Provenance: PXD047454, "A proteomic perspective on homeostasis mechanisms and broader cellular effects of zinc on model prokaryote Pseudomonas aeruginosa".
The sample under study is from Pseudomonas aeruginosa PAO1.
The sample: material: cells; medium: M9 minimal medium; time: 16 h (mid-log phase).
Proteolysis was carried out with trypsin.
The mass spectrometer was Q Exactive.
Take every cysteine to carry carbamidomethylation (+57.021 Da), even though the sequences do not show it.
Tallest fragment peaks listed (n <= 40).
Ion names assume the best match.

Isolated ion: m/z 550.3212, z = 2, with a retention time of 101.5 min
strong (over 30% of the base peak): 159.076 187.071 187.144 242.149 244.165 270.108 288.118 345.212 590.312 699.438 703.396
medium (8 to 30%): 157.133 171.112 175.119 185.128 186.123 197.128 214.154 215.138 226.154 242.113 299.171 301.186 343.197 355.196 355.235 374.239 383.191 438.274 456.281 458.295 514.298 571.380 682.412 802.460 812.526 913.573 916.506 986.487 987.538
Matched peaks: 244.165 [y2+ +PK]; 345.212 [y3+ +T]; 458.295 [y4+ +I]; 571.380 [y5+ +I]; 699.438 [y6+ +Q]; 812.526 [y7+ +L]; 913.573 [y8+ +T]; 187.071 [b2+ +DA]; 288.118 [b3+ +T]; 226.154 [y2-H2O+]; 682.412 [y6-NH3+]; 270.108 [b3-H2O+]; 383.191 [b4-H2O+]; 159.076 [a2+]; 187.144 [int(TL-CO)]; 197.128 [int(TL-H2O)]; 214.154 [int(LQ-CO)]; 215.138 [int(TL)]; 242.149 [int(LQ)]; 343.197 [int(TLQ)]; 355.235 [int(LQI)]; 456.281 [int(TLQI)]
Peptide call: DATLQIITPK (very high, 99%)
Modified residues: none; Calculated mass: 1098.6285 Da; Error: -0.6 ppm; Matched intensity: 71%; Source protein: Threonine--tRNA ligase (thrS, Q9I099); Taxon: Pseudomonas aeruginosa; Precursor neutral mass: 1098.628 Da; Order not shown by the fragments: D1-A2, P9-K10
Another precursor seems to contribute: LANVLSEAGVK (2+), giving 185.128 [b2+]; 299.171 [b3+]; 374.239 [y4+]; 590.312 [y6+]; 703.396 [y7+]; 802.460 [y8+]; 916.506 [y9+]; 987.538 [y10+]